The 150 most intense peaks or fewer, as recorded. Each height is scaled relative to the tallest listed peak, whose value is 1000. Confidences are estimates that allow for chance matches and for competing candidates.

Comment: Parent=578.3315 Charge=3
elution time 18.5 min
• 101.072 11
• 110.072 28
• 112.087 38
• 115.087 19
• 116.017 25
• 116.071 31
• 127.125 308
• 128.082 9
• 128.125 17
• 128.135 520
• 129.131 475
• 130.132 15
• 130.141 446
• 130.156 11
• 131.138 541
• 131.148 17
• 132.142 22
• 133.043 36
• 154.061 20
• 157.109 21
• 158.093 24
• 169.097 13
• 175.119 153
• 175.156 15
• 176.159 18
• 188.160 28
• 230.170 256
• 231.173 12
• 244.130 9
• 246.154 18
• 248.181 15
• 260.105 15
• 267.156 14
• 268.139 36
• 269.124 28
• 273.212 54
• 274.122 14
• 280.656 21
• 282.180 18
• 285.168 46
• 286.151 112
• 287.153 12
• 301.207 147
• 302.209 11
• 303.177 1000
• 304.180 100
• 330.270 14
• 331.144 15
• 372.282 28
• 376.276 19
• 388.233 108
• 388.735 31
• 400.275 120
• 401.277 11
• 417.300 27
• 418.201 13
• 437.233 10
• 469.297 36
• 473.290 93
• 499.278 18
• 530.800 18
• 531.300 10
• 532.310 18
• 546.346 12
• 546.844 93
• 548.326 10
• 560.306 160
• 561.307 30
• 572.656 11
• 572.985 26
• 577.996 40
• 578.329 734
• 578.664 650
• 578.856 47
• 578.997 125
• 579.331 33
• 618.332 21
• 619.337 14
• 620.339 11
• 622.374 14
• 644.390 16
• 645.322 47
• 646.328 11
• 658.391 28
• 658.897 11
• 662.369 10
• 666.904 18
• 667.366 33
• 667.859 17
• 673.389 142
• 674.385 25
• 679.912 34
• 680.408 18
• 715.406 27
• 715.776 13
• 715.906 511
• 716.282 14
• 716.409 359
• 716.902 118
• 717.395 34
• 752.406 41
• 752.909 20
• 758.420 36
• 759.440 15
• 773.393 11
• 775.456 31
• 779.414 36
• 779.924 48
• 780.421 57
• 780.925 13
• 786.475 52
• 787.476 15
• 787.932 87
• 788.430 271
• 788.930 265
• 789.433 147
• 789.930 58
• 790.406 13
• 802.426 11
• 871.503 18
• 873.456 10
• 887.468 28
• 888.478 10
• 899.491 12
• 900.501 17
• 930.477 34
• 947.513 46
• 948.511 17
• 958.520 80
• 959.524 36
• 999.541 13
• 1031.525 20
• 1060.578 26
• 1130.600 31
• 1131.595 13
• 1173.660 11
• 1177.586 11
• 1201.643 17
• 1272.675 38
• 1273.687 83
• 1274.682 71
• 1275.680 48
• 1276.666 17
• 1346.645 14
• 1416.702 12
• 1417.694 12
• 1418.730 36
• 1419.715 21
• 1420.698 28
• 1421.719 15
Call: [+229.1629]-AVC[+57.0215]LIGDK[+229.1629]DQR (confidence 99%)
Monoisotopic mass: 1731.9707 Da | Precursor mass error: +1.1 ppm | Bond coverage: 9 of 10 | Residues whose order the peaks leave open: G6-D7
Fragment annotation: 175.119 = y1 | 303.177 = y2 | 418.201 = y3 | 775.456 = y4 | 388.233 = y4 2+ | 947.513 = y6 | 1060.578 = y7 | 530.800 = y7 2+ | 1173.660 = y8 | 667.366 = y9 2+ | 301.207 = b1 | 400.275 = b2 | 560.306 = b3 | 673.389 = b4 | 786.475 = b5 | 958.520 = b7 | 658.391 = b8 2+ | 715.906 = b9 2+ | 779.924 = b10 2+ | 157.109 = y1-H2O | 158.093 = y1-NH3 | 285.168 = y2-H2O | 286.151 = y2-NH3 | 873.456 = y5-NH3 | 437.233 = y5-NH3 2+ | 930.477 = y6-NH3 | 273.212 = a1 | 372.282 = a2 | 532.310 = a3 | 572.656 = prec-NH3 3+ | 578.329 = prec 3+ | 260.105 = int(VC[+57.0215]) | 274.122 = int(C[+57.0215]L) | 473.290 = int(DK[+229.1629]) | 101.072 = immonium Q | 112.087 = immonium R-NH3 | 133.043 = immonium C(cam) | 230.170 = intact tag | 127.125 = reporter ion | 128.125 = reporter ion | 128.135 = reporter ion | 129.131 = reporter ion | 130.132 = reporter ion | 130.141 = reporter ion | 131.138 = reporter ion | 131.148 = reporter ion | 132.142 = reporter ion isotope | 231.173 = intact tag isotope | 287.153 = y2-NH3 isotope | 302.209 = b1 isotope | 304.180 = y2 isotope | 388.735 = y4 2+ isotope | 401.277 = b2 isotope | 531.300 = y7 2+ isotope | 561.307 = b3 isotope | 578.664 = prec 3+ isotope | 578.997 = prec 3+ 2nd isotope | 579.331 = prec 3+ 3rd isotope | 658.897 = b8 2+ isotope | 716.409 = b9 2+ isotope | 780.421 = b10 2+ isotope | 780.925 = b10 2+ 2nd isotope | 787.476 = b5 isotope | 948.511 = y6 isotope | 959.524 = b7 isotope

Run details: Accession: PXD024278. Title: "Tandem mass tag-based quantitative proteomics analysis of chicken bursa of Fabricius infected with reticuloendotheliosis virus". Organism(s): Gallus gallus. Experimental condition: strain: specific-pathogen-free chicken; material: bursa of Fabricius; fraction: 5. Digestion: trypsin. Spectra from Q Exactive Plus, fragmentation method HCD.